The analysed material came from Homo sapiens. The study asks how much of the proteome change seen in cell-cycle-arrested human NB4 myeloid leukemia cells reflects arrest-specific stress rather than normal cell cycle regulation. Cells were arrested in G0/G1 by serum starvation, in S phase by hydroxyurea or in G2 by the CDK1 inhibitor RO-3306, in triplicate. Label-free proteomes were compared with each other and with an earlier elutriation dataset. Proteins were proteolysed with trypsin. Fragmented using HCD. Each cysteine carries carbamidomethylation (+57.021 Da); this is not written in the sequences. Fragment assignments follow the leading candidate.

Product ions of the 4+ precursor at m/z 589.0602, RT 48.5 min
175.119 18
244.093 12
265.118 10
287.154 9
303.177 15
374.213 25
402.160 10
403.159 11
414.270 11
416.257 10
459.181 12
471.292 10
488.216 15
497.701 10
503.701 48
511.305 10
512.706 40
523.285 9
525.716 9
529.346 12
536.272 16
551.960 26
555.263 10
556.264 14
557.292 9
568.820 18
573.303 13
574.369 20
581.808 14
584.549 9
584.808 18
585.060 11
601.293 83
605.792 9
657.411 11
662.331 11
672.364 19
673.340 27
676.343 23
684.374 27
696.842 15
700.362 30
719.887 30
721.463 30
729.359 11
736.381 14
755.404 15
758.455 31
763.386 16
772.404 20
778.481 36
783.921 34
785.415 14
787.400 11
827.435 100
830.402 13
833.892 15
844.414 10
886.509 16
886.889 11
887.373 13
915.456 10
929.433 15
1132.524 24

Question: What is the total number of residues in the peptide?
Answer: 21 residues.

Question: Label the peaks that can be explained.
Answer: 574.369 y5; 684.374 y11++; 719.887 y12++ +A; 755.404 y13++ +A; 783.921 y14++ +G; 827.435 y15++ +S; 551.960 y15+++; 488.216 b4; 601.293 b5 +L; 700.362 b6 +V; 787.400 b7 +S; 844.414 b8 +G; 915.456 b9 +A; 833.892 b15++; 556.264 b15+++; 736.381 b20+++; 573.303 a5; 672.364 a6; 584.808 parent-NH3++++; 585.060 parent-NH3++++ iso1

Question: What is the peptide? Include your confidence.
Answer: ERDSLVSGAAHREEELSALRK
Est. probability: 0.99
Could also be: none found

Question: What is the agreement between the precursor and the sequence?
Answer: Computed m/z 589.0609, giving -1.2 ppm error.